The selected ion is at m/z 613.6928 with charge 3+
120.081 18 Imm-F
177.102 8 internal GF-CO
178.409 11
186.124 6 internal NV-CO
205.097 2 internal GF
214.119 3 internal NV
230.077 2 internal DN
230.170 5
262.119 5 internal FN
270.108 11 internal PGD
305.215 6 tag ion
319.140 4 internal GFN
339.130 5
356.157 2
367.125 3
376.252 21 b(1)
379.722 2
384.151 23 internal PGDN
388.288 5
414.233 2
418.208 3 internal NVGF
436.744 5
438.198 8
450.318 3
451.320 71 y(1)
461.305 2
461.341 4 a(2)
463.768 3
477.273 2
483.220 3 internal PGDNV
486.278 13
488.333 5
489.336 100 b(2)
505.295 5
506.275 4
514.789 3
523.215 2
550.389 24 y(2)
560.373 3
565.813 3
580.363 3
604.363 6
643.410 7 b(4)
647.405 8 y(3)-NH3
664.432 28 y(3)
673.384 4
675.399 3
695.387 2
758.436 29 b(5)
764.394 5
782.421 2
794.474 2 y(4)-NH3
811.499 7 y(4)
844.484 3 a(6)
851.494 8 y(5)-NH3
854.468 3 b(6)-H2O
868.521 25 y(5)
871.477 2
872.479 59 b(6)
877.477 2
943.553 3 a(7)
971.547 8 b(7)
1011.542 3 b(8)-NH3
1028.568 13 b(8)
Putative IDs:
1) [TMTpro]-ALPGDNVGFNVK[TMTpro] | 99%
Elemental formula: C71[13C]14H137N17[15N]4O23; Calculated mass: 1838.0547 Da; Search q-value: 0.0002; Observed mass: 1838.057 Da; Cleavage: one end was not made by the enzyme; Order not shown by the fragments: P3-G4

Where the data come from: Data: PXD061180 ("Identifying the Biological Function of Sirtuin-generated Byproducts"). The sample comes from Homo sapiens. Conditions of this sample: strain: HCT116; material: cell lysate; extract: soluble fraction after 48-58 °C heat gradient; multiplexed treatments: water control, O-acetyl-ADP-ribose, ADP-ribose, nicotinamide, NAD, AMP (1 mM each). Cleaved with trypsin. The instrument in this experiment was Orbitrap Fusion Lumos; ions were fragmented by HCD.